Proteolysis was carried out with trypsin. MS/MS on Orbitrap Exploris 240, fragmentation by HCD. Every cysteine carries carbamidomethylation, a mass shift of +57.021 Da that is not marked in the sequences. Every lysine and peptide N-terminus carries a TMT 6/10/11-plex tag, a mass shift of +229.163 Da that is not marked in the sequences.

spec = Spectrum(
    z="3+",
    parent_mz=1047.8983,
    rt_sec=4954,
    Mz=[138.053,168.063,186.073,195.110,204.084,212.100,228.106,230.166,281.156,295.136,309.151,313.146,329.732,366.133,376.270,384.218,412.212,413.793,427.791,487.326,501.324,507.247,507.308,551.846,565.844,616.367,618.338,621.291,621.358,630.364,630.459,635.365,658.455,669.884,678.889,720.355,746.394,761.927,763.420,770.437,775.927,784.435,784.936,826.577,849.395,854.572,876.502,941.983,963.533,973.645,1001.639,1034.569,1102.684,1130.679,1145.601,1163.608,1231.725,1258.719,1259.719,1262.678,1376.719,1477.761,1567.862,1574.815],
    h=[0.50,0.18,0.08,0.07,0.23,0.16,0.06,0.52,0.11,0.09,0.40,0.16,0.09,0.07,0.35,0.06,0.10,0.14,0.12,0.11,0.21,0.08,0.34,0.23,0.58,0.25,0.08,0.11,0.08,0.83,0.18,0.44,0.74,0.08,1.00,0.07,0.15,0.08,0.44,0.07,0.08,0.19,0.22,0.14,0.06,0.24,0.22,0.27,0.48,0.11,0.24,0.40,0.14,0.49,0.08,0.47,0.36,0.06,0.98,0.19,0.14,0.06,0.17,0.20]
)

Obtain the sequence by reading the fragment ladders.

The precursor at m/z 1047.8983, charge 3+, has a neutral mass of 3140.673 Da.

y ions, from the C-terminus, starting at water plus a proton (19.018):
y1 376.270: +357.252 = K(+229.16)
y2 507.308: +131.038 = M
y3 635.365: +128.057 = Q
y4 763.420: +128.055 = Q
y5 876.502: +113.082 = L/I
y6 963.533: +87.031 = S
y7 1034.569: +71.036 = A
y8 1163.608: +129.039 = E
y9 1262.678: +99.070 = V
y10 1376.719: +114.041 = N
y11 1477.761: +101.042 = T
y12 1574.815: +97.054 = P
MH+ minus the last y ion: 1566.87 = residues left unassigned

b ladder (N-terminus first), start = proton (1.007):
b2 658.455: +657.448 = a mass that would fit A + K(+229.16), after taking off the terminal +229.16
b4 854.572: +196.117 = a mass that would fit P + V
b5 1001.639: +147.067 = F
b6 1130.679: +129.040 = E
b7 1259.719: +129.040 = E
b 1567.862: +308.143 = residues left unassigned

These steps get as far as (657.448 Da)(196.117 Da)FEE(308.143 Da)PTNVEASLQQMK, leaving the gaps open. Read L as L or I.

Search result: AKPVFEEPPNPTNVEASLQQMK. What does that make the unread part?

[TMT6plex]-AK[TMT6plex] weighs 657.458, for the gap of 657.448.
PV weighs 196.121, for the gap of 196.117.
PPN weighs 308.148, for the gap of 308.143.
Peptide mass: 3140.715 Da (calculated).

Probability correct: 99%
Annotation: 376.270 (y1) | 507.308 (y2) | 635.365 (y3) | 763.420 (y4) | 876.502 (y5) | 963.533 (y6) | 1034.569 (y7) | 1163.608 (y8) | 1262.678 (y9) | 1376.719 (y10) | 1477.761 (y11) | 1574.815 (y12) | 941.983 (y15++) | 658.455 (b2) | 329.732 (b2++) | 854.572 (b4) | 427.791 (b4++) | 1001.639 (b5) | 501.324 (b5++) | 1130.679 (b6) | 565.844 (b6++) | 1259.719 (b7) | 630.364 (b7++) | 678.889 (b8++) | 1567.862 (b10) | 784.435 (b10++) | 618.338 (y3-NH3) | 746.394 (y4-NH3) | 1145.601 (y8-H2O) | 621.358 (b7-H2O++) | 669.884 (b8-H2O++) | 775.927 (b10-NH3++) | 630.459 (a2) | 826.577 (a4) | 973.645 (a5) | 1102.684 (a6) | 1231.725 (a7) | 195.110 (int(PP)) | 212.100 (int(PN)) | 295.136 (int(NPT-H2O)) | 309.151 (int(PPN)) | 313.146 (int(NPT)) | 412.212 (int(PTNV)) | 507.247 (int(PPNPT)) | 621.291 (int(PPNPTN)) | 230.166 (cleaved tag) | 784.936 (b10++ isotope)